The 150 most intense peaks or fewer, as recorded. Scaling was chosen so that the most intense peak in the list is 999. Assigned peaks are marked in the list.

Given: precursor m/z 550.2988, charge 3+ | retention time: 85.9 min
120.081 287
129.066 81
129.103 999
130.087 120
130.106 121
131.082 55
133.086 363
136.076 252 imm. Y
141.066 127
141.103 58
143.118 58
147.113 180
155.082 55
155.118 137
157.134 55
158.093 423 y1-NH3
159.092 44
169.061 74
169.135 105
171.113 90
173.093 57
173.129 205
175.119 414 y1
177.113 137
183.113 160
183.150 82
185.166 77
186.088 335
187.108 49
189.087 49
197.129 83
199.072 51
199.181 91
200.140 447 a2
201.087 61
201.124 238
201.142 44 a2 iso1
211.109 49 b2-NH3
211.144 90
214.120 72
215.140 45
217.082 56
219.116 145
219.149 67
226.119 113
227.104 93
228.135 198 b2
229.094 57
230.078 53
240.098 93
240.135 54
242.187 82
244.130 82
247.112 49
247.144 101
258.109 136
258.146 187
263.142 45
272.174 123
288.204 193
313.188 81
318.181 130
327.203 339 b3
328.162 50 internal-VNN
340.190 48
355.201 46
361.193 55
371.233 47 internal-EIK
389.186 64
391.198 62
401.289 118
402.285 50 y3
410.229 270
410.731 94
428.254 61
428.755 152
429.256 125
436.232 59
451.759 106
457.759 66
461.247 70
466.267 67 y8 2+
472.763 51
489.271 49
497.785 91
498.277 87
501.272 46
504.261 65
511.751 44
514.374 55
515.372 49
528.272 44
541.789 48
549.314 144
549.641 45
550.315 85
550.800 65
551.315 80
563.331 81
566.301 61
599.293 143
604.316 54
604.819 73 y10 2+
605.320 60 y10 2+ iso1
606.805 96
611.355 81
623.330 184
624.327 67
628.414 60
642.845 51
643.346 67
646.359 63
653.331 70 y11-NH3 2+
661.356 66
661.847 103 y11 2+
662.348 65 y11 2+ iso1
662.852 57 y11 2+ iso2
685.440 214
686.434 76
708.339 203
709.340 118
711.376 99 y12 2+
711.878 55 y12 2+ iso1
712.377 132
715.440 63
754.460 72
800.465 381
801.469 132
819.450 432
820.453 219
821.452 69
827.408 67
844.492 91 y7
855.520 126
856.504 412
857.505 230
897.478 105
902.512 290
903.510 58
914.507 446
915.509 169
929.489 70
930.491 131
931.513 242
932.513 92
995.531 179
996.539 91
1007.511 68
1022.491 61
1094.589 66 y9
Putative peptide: NIVNNYSEAEIKVR
Match probability: 90%
Modified residues: none
Molecular formula: C71H117N21O24
Error: +10.0 ppm
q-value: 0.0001
Protein: Epsin-2 (Epn2, Q8CHU3)
Location: 12-25

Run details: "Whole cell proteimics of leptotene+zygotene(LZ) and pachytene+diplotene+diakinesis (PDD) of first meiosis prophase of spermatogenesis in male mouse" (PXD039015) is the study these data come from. The sample originates from Mus musculus. Cleaved with trypsin. Data were collected with HCD fragmentation on Q Exactive Plus.